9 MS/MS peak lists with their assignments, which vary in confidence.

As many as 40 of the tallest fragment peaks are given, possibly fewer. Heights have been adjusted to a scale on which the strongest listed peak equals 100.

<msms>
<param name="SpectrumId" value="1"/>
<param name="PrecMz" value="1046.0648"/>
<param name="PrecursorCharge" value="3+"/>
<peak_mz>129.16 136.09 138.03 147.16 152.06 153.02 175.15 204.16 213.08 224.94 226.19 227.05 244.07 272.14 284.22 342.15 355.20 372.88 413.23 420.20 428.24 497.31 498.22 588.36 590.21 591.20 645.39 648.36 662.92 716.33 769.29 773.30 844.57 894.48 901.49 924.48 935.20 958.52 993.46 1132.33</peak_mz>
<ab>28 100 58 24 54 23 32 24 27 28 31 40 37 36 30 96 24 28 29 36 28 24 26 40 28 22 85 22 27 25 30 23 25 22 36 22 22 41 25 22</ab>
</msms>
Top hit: no reliable match

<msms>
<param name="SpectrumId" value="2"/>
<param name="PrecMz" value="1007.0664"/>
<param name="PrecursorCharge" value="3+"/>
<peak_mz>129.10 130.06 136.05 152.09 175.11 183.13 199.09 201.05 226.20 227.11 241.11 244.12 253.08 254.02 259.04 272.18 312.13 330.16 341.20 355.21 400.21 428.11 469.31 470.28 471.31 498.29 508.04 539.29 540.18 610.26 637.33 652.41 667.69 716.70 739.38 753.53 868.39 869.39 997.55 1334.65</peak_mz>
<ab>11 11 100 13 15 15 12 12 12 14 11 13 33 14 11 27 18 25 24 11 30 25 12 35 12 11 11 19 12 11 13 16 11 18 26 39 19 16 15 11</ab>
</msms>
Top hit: no reliable match

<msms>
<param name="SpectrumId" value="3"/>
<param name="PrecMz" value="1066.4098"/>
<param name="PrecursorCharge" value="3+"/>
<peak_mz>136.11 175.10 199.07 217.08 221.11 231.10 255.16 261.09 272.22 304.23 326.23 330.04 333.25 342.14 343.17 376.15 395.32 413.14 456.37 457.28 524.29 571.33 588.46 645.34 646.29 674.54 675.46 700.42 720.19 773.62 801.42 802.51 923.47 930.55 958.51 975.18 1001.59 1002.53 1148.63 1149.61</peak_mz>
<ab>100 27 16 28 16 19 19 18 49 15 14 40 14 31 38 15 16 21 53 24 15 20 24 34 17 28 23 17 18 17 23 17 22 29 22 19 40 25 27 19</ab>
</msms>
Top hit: no confident match

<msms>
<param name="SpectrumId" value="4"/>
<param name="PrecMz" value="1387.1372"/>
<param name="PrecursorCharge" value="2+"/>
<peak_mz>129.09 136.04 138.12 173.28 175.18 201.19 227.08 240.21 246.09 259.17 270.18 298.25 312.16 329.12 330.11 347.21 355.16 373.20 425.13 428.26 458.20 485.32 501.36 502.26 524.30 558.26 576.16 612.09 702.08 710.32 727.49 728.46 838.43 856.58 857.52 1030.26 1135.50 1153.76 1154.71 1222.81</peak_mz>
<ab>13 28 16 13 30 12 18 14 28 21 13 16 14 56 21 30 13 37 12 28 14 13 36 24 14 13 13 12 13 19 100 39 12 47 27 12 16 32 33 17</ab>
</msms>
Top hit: none found

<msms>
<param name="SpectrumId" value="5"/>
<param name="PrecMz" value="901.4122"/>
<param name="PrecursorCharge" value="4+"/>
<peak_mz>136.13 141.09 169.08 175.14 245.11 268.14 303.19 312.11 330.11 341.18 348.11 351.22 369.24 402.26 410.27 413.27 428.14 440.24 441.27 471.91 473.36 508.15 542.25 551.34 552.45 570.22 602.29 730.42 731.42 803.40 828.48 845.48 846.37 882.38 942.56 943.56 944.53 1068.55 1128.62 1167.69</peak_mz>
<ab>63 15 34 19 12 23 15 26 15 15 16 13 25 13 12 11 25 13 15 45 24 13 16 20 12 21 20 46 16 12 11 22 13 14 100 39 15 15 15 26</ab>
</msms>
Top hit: not identified

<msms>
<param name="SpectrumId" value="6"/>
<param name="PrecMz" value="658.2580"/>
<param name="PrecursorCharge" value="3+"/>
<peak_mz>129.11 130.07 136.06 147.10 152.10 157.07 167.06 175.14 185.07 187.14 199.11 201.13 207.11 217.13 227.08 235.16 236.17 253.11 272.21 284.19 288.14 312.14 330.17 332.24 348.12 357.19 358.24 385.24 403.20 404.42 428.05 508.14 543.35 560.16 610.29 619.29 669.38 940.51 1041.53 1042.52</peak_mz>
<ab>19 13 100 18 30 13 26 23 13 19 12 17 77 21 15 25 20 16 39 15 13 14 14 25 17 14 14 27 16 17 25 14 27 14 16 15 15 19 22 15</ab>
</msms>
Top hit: unassigned

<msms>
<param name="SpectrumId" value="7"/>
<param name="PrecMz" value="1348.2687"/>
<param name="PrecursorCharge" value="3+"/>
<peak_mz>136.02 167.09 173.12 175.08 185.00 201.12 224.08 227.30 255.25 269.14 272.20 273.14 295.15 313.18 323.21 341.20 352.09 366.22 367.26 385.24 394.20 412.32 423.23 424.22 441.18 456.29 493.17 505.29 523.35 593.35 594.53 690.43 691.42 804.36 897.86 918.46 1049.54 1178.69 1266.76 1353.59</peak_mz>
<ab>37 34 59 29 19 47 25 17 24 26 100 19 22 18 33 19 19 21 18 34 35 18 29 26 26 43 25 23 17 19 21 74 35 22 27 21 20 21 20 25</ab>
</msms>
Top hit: no peptide assigned

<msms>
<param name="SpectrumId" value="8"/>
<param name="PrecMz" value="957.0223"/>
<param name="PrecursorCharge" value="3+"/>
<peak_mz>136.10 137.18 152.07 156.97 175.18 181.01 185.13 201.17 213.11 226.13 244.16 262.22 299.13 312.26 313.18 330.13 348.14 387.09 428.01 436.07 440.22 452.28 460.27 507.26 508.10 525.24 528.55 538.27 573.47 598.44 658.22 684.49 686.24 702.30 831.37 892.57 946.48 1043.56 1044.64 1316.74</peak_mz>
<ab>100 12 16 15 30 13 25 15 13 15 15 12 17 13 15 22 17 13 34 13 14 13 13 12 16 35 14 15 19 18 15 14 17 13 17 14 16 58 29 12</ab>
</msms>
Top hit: unassigned

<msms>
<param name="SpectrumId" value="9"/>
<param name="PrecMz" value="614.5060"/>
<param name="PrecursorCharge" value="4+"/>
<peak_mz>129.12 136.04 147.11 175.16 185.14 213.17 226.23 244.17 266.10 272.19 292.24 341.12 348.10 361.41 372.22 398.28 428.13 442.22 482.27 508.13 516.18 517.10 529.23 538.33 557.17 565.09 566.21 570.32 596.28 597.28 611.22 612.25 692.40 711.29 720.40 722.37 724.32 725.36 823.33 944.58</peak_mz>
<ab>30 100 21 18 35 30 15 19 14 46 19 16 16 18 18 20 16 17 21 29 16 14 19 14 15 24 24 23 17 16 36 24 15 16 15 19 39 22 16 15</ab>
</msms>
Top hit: TDHGAEIVYKS[+79.9663]PVVS[+79.9663]GDTS[+79.9663]PR
Assignment confidence: 80%
Close rivals: TDHGAEIVY[+79.9663]KS[+79.9663]PVVSGDTS[+79.9663]PR (5%)
Ions assigned (best match): imm. Y = 136.04, y2 = 272.19, b7 = 724.32, b6 = 611.22, b7 13C = 725.36, b5 = 482.27, y1 = 175.16, y4-H3PO4 = 442.22, y3-H3PO4 = 341.12, b8 or b15-H3PO4(2+) = 823.33

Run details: The sample was sourced from Mus musculus. MS instrument: Orbitrap Fusion Lumos. Fragment tolerance: 0.5 m/z.